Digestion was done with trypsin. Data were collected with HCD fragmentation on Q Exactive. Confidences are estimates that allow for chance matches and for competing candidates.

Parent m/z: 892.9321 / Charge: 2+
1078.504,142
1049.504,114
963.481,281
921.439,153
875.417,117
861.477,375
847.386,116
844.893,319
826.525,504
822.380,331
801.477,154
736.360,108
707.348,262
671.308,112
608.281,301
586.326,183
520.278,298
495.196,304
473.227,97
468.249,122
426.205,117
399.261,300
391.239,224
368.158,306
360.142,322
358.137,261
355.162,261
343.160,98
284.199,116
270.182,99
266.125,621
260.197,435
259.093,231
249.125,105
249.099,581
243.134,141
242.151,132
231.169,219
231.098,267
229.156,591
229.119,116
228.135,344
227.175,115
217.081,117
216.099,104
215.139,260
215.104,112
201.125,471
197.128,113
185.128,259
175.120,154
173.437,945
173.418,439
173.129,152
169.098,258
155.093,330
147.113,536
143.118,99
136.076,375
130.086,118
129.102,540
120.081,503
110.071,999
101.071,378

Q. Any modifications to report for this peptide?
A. No, there is none to report.

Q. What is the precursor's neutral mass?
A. M = (m/z − 1.00728) × 2 = 1783.850 Da.

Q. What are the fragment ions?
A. y1 +K (147.11) | y2 +L (260.20) | y3 +M (391.24) | y4 +E (520.28) | y6 +SE (736.36) | y8 +VQ (963.48) | y9 +D (1078.50) | b2 +HQ (266.13) | b4 +ND (495.20) | b5 +L (608.28) | b6 +V (707.35) | b7 +D (822.38) | b8 +V (921.44) | b9 +Q (1049.50) | y1-H2O (129.10) | y1-NH3 (130.09) | y7-NH3 (847.39) | b2-NH3 (249.10) | int NDL (343.16) | int QND (358.14) | immonium Q (101.07) | immonium H (110.07)

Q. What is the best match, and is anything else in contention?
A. HQNDLVDVQSEEMLK
ID confidence: very high